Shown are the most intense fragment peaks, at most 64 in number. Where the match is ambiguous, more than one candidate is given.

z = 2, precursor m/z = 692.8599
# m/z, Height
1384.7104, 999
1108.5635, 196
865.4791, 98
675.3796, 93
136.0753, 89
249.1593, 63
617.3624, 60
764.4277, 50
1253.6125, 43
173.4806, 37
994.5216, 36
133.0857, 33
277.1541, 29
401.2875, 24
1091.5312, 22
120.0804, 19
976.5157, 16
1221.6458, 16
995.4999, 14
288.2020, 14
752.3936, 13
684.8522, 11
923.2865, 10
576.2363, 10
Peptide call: YLNETFSELRL (99%)
Mass error: +1.3 ppm; Explained intensity: 89%; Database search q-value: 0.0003; Taxon: Homo sapiens
Marked peaks: 288.2020: y2, 401.2875: y3, 617.3624: y5, 764.4277: y6, 865.4791: y7, 994.5216: y8, 1108.5635: y9, 1221.6458: y10, 277.1541: b2, 1253.6125: b10, 976.5157: y8-18, 1091.5312: y9-17, 249.1593: a2, 1384.7104: precursor, 120.0804: imm. F, 136.0753: imm. Y

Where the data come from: The sample analysed here came from Homo sapiens. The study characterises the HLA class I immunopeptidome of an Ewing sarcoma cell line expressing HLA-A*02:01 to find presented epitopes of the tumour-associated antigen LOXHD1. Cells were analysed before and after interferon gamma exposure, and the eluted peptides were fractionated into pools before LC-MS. Experimental condition: run type: fraction series; strain: SK-N-MC expressing HLA-A*02:01; material: cells; health: Ewing sarcoma; treatment: untreated; extract: HLA class I peptides (bb7.2 immunoprecipitation); fraction: 3. No protease digestion was performed before the peptides were measured. Analysis was carried out on Orbitrap Fusion.